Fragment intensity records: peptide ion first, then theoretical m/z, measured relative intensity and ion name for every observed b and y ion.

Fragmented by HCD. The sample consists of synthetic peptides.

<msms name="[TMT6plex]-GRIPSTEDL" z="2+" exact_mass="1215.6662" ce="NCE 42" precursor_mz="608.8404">
<moz>132.102 247.129 287.192 327.218 370.734 376.171 421.258 443.293 485.780 543.293 556.377 661.304 740.462 841.509 970.552 1085.579</moz>
<intensity>28 31 4 6 12 3 12 34 39 100 4 16 3 1 3 1</intensity>
<assignment>"y1" "y2" "b1" "b4(2+)" "b5(2+)" "y3" "b6(2+)" "b2" "b7(2+)" "b8(2+)" "b3" "y6" "b5" "b6" "b7" "b8"</assignment>
</msms>

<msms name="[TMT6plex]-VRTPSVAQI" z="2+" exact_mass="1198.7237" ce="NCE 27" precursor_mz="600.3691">
<moz>260.160 329.239 331.198 435.274 470.793 534.822 586.387 614.351 869.541 871.500 940.578</moz>
<intensity>10 4 4 4 12 100 4 3 7 3 16</intensity>
<assignment>"y2" "b1" "y3" "b6(2+)" "b7(2+)" "b8(2+)" "b3" "y6" "b6" "y8" "b7"</assignment>
</msms>

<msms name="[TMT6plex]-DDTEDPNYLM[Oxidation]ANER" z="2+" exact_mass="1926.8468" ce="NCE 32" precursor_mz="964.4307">
<moz>175.119 304.162 345.197 418.204 460.224 489.242 561.272 636.277 690.314 749.361 805.341 902.394 1016.437 1123.520 1179.500 1238.547 1292.584 1468.637</moz>
<intensity>10 2 10 2 26 4 4 1 10 1 100 1 7 21 5 1 4 2</intensity>
<assignment>"y1" "y2" "b1" "y3" "b2" "y4" "b3" "y5" "b4" "y6" "b5" "b6" "b7" "y9" "b8" "y10" "b9" "y12"</assignment>
</msms>

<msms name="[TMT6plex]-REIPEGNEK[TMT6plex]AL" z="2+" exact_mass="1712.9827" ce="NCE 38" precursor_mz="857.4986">
<moz>386.271 515.314 543.803 560.397 577.804 628.398 689.440 756.433 791.951 803.482 854.493 860.504 911.515 989.547 1025.558 1086.599 1154.600 1199.683 1328.726</moz>
<intensity>64 57 4 61 7 50 14 98 71 10 60 64 4 7 10 100 37 23 19</intensity>
<assignment>"b1" "b2" "y8(2+)" "y3" "b8(2+)" "b3" "y4" "b9(2+)" "b10(2+)" "y5" "b5" "y6" "b6" "y7" "b7" "y8" "b8" "y9" "y10"</assignment>
</msms>